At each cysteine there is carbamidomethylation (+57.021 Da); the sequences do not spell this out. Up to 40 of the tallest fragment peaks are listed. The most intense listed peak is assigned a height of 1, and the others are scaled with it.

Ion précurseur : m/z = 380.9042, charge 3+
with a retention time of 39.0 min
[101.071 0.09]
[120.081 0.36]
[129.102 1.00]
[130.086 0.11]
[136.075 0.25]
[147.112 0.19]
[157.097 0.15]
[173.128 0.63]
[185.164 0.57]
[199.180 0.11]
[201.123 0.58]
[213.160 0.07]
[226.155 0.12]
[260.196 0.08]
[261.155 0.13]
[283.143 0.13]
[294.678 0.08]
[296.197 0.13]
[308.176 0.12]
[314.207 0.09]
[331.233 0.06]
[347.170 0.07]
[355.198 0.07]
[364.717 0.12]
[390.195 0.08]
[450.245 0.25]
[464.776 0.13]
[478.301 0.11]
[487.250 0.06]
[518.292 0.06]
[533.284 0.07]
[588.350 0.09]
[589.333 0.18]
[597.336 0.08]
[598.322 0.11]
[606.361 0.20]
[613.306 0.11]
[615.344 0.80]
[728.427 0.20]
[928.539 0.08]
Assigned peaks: y(1)-H2O (129.102), y(1)-NH3 (130.086), y(1) (147.112), a(2) (185.164), b(2) (213.160), y(2) (261.155), ISL-H2O internal (296.197), y(5)²⁺ (308.176), ISL internal (314.207), PKE internal (355.198), y(6)²⁺ (364.717), y(3) (390.195), y(8)²⁺ (464.776), y(4) (518.292), y(5)-H2O (597.336), y(5)-NH3 (598.322), y(5) (615.344), y(6) (728.427), y(8) (928.539)
ID: VISLLPKENK - 0.99
Theoretical neutral mass: 1139.6914 Da | Cleavages seen: 7 of 9 | Protein match: Phosphatidylethanolamine-binding protein 4 (PEBP4, Q96S96) | Protein positions: 161-170 | Order not shown by the fragments: V1-I2, S3-L4

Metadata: Taxonomy: Homo sapiens. Protein cleavage by trypsin. Spectra were acquired by HCD fragmentation.